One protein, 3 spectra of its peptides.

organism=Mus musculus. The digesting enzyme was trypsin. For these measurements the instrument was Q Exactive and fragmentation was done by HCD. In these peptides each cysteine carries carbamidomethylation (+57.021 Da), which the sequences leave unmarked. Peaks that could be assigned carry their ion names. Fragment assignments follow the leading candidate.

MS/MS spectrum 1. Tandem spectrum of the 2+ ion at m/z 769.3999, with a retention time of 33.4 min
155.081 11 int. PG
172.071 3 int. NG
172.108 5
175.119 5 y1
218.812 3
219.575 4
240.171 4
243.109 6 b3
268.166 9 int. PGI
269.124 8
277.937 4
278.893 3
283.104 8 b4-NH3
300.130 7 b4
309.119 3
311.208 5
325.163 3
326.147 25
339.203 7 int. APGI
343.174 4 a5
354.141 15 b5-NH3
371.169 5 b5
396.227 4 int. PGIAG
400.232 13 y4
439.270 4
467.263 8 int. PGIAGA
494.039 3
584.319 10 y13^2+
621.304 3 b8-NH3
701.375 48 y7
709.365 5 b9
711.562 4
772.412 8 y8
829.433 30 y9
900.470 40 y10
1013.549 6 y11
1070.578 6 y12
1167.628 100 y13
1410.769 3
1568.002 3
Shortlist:
- GANGAPGIAGAPGFPGAR [99%]

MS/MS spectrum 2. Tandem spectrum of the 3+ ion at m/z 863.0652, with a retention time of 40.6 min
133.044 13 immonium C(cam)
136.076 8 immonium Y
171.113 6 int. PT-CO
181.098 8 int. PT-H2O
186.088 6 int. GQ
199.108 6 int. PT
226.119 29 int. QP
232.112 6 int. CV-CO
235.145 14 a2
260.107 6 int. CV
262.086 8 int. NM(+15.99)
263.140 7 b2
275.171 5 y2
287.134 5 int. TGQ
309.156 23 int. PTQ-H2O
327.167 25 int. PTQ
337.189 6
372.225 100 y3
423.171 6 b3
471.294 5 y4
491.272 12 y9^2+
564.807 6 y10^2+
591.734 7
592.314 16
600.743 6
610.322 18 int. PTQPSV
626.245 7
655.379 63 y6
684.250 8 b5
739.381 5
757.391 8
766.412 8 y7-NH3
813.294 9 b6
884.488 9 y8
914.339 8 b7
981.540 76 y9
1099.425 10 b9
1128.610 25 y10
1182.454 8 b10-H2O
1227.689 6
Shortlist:
- VYCNM(+15.99)ETGQTCVFPTQPSVPQK [99%]

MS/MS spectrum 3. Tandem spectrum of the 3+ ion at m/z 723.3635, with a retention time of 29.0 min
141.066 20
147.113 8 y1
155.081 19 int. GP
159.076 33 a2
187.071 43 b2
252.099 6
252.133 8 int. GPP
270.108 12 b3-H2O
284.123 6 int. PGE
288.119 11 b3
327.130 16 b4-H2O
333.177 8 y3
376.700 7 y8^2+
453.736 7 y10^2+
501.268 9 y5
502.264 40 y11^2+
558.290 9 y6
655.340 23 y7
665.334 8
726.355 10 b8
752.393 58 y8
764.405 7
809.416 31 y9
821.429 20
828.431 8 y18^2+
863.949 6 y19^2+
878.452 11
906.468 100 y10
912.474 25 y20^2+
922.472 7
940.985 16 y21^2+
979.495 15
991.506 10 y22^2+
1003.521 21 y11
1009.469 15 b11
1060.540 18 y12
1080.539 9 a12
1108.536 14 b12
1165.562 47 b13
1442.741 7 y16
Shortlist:
- GETGPAGRPGEVGPPGPPGPAGEK [99%]

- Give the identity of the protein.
  Collagen alpha-1(I) chain (Col1a1, P11087).

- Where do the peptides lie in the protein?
  GANGAPGIAGAPGFPGAR (387-404), GETGPAGRPGEVGPPGPPGPAGEK (900-923), VYCNMETGQTCVFPTQPSVPQK (1278-1299).

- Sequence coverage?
  Sequence coverage is 4% (64 of 1453 residues).